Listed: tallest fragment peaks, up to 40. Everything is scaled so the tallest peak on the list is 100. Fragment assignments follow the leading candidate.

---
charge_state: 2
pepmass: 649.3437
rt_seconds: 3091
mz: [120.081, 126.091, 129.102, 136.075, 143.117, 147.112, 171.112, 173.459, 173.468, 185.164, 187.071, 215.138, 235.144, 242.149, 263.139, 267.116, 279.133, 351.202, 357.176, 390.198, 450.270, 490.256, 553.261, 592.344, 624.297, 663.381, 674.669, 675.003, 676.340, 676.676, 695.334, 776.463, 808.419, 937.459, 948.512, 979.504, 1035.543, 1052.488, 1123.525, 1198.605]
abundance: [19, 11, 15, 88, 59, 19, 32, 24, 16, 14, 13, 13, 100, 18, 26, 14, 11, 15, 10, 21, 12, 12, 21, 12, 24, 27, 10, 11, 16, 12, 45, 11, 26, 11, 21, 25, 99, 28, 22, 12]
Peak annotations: y1 = 147.112; y3 = 351.202; y4 = 450.270; y6 = 592.344; y7 = 663.381; y8 = 776.463; y10 = 948.512; y11 = 1035.543; y12 = 1198.605; b2 = 263.139; y1-H2O = 129.102; a2 = 235.144; AV-CO internal = 143.117; AV internal = 171.112; AAV internal = 242.149; GDIA internal = 357.176; imm. F = 120.081; imm. Y = 136.075
Interpretation: VYSGDIAAAVGFK
Confidence: 99%
Neutral mass: 1296.673 Da | Order taken from the database: G4-D5, G11-F12

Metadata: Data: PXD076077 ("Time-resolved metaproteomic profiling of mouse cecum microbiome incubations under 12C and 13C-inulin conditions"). The enzyme used for digestion was trypsin. Spectra from Orbitrap Fusion, fragmentation method HCD.